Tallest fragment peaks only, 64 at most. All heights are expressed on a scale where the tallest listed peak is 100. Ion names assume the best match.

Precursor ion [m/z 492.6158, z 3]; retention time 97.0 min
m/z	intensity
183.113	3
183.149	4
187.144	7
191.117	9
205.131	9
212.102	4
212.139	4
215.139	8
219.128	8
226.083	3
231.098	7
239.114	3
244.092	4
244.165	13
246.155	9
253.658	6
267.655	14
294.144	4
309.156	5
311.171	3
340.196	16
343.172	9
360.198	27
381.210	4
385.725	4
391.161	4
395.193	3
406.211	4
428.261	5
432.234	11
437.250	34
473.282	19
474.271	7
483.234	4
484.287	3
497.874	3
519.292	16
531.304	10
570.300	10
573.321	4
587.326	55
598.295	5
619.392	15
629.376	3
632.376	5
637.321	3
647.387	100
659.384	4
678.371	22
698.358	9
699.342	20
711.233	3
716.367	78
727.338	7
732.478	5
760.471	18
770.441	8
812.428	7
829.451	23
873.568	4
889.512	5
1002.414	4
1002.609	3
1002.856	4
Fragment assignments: 246.155 -> y2; 360.198 -> y3; 473.282 -> y4; 587.326 -> y5; 716.367 -> y6; 829.451 -> y7; 340.196 -> b4; 437.250 -> b5; 219.128 -> b5(2+); 267.655 -> b6(2+); 647.387 -> b7; 760.471 -> b8; 889.512 -> b9; 343.172 -> y3-NH3; 570.300 -> y5-NH3; 698.358 -> y6-H2O; 699.342 -> y6-NH3; 812.428 -> y7-NH3; 629.376 -> b7-H2O; 619.392 -> a7; 732.478 -> a8; 212.102 -> int PGG; 226.083 -> int EN-H2O; 244.092 -> int EN; 309.156 -> int PGGP; 406.211 -> int PGGPP; 519.292 -> int PGGPPL
Proposed peptide: KPGGPPLIENLNAR [very high]
Formula: C65H110N20O19
Calculated monoisotopic mass: 1474.8256 Da
Precursor error: -0.0 ppm
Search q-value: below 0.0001
Source protein: Dicarboxylate transport domain-containing protein (CT1721, Q8KBR3)
Residues: 321-334
Taxon: Chlorobaculum tepidum
Neutral mass: 1474.826 Da
Residues whose order the peaks leave open: K1-G4, A13-R14

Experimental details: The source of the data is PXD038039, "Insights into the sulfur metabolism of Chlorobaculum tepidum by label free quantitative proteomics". Organism(s): Chlorobaculum tepidum TLS. Conditions of this sample: material: whole cell lysate; time: 40 hours post incubation. The enzyme used for digestion was trypsin. Ions fragmented via HCD.